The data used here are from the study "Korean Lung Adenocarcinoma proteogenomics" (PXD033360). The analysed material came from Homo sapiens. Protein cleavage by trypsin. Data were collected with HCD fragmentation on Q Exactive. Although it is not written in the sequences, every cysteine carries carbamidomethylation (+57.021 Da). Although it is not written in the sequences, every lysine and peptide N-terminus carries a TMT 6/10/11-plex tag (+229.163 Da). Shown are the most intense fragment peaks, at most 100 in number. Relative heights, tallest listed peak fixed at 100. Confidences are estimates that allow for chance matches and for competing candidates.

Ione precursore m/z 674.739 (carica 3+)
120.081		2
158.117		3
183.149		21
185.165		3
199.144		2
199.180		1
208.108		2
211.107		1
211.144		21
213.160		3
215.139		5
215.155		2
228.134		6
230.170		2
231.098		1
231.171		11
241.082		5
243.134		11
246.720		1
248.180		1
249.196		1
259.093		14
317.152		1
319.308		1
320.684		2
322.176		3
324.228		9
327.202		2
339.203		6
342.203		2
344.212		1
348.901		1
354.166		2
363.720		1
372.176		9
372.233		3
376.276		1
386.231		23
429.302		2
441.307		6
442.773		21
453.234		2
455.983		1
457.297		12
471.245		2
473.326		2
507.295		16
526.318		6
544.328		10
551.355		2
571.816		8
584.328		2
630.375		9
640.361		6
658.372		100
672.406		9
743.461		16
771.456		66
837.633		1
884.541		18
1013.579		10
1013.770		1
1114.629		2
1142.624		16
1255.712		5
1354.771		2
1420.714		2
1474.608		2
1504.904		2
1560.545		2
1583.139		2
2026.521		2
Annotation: {"231.171": "y2", "441.307": "y4", "344.212": "b2", "457.297": "b3", "544.328": "b4", "658.372": "b5", "771.456": "b6", "884.541": "b7", "1013.579": "b8", "1142.624": "b9", "1255.712": "b10", "1354.771": "b11", "213.160": "y2-18", "526.318": "b4-18", "640.361": "b5-18", "429.302": "a3", "630.375": "a5", "743.461": "a6", "1114.629": "a9", "183.149": "internal-PL-28", "199.144": "internal-VV", "211.144": "internal-PL", "215.139": "internal-LE-28", "228.134": "internal-NI", "231.098": "internal-EE-28", "241.082": "internal-EE-18", "243.134": "internal-LE", "259.093": "internal-EE", "324.228": "internal-PLL", "327.202": "internal-VVQ", "339.203": "internal-QPL", "342.203": "internal-ELV", "354.166": "internal-LEE-18", "372.176": "internal-LEE", "471.245": "internal-EELV", "230.170": "tag ion"}
Putative peptide: GGISNILEELVVQPLLV (0.99)
Mods: only the fixed ones
Chemical formula: C90[13C]4H161N20[15N]O27
Intensity explained: 76%
Bond coverage: 12 of 16
Protein: T-complex protein 1 subunit delta (CCT4, P50991)
Precursor neutral mass: 2021.195 Da
Peptide ends: one end was not made by the enzyme
Residues the ladder does not order: G1-G2, V12-Q13, P14-L15, L16-V17